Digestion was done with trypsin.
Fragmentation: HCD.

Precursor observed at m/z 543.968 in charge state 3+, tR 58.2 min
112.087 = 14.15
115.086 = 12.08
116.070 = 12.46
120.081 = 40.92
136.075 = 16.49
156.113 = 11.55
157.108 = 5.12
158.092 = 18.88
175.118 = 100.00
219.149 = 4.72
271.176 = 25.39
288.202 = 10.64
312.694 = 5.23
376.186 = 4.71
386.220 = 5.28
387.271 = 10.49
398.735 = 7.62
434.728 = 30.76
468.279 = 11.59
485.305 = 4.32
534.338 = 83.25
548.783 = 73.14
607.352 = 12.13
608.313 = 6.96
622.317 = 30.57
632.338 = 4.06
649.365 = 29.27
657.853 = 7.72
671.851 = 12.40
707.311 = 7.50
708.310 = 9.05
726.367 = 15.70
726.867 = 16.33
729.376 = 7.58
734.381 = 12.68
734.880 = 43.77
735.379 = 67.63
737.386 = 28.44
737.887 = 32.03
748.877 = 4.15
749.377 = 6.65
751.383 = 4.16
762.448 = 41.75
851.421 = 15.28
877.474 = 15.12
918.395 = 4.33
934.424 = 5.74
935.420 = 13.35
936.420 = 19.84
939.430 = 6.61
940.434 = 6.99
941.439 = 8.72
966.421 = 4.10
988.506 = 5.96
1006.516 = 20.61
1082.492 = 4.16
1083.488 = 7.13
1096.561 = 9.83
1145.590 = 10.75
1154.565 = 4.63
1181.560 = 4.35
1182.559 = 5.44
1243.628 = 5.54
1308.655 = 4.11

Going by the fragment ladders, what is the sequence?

From precursor m/z 543.968 and charge 3+, the neutral mass comes to 1628.882 Da.

y ladder, read from the C-terminal end, beginning with water plus a proton (19.018):
y1 175.118: +156.100 = R
y2 288.202: +113.084 = L/I
y3 387.271: +99.069 = V
y4 534.338: +147.067 = F
y5 649.365: +115.027 = D
y6 762.448: +113.083 = L/I
y7 877.474: +115.026 = D
y8 1006.516: +129.042 = E
Delta mass, final y ion to intact peptide (MH+): 623.37 = a gap consistent with R + Y, after taking off the terminal +304.21

b ladder (N-terminus first), start = proton (1.007):
b1 468.279: +467.272 = Y with the terminal +304.21
b? 1096.561: +628.282 = a gap (residues unknown)
b? 1243.628: +147.067 = F
Remaining mass between the last b ion and MH+ - H2O: 368.25 = a gap (residues unknown)

Joining the ladders at b 468.279 and y 1006.516: 156.10 = R

We match the spectrum to [+304.2071]-YREDLDFVLR, calculated mass 1628.885 Da. Note that the steps do not separate L from I.

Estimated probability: 99%
Fragment assignments: 112.087 (imm(R-NH3)); 120.081 (imm(F)); 136.075 (imm(Y)); 157.108 (y1-H2O); 158.092 (y1-NH3); 175.118 (y1); 271.176 (y2-NH3); 288.202 (y2); 312.694 (b2^2); 376.186 (internal LDF); 387.271 (y3); 434.728 (b4^2); 468.279 (b1); 534.338 (y4); 548.783 (b6^2); 607.352 (b2-NH3); 622.317 (b7^2); 632.338 (y5-NH3); 649.365 (y5); 671.851 (b8^2); 762.448 (y6); 851.421 (b4-NH3); 877.474 (y7); 988.506 (y8-H2O); 1006.516 (y8); 1096.561 (b6); 1145.590 (y9-NH3); 1243.628 (b7)